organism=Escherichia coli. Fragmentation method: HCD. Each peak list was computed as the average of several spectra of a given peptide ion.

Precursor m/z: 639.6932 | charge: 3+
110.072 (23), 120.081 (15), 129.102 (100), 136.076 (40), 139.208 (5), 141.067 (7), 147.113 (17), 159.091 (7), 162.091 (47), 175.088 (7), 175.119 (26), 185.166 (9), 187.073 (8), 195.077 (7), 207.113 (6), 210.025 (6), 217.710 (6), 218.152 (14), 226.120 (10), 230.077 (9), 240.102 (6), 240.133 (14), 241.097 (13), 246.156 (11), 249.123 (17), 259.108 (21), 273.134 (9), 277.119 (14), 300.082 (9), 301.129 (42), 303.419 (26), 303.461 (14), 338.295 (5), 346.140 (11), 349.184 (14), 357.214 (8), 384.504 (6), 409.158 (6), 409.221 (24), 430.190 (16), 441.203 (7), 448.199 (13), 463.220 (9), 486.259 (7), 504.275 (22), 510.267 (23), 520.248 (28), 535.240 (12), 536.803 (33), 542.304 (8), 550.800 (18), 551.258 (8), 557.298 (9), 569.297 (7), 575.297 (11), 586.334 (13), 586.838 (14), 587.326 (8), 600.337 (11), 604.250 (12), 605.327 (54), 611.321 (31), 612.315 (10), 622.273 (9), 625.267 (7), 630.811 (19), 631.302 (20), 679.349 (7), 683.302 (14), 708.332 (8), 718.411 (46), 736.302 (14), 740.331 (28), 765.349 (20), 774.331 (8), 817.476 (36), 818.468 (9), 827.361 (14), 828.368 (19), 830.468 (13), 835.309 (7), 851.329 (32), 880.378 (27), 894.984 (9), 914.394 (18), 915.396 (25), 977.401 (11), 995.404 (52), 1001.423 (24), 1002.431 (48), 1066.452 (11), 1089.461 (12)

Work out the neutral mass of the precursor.
1916.058 Da = 3 × (m/z − 1.00728).

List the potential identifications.
  KEVETKSAGGIVLTGSAAAK (confidence 99%)

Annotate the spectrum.
ion	m/z
y(1)-18	129.102
y(7)	605.327
y(8)	718.411
y(9)	817.476
y(6)	504.275
b(11)^2	550.800
y(1)	147.113
b(2)-18	240.133
y(2)	218.152
y(18)^2	830.468
b(12)^2	600.337
y(9) M+1	818.468
y(19)^2	894.984
b(3)	357.214
b(5)-18	569.297
b(4)	486.259

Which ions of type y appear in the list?
y1, y2, y6, y7, y8, y9, y18 and y19.

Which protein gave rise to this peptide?
Co-chaperonin GroES (groES, P0A6F9), residues 15 to 34.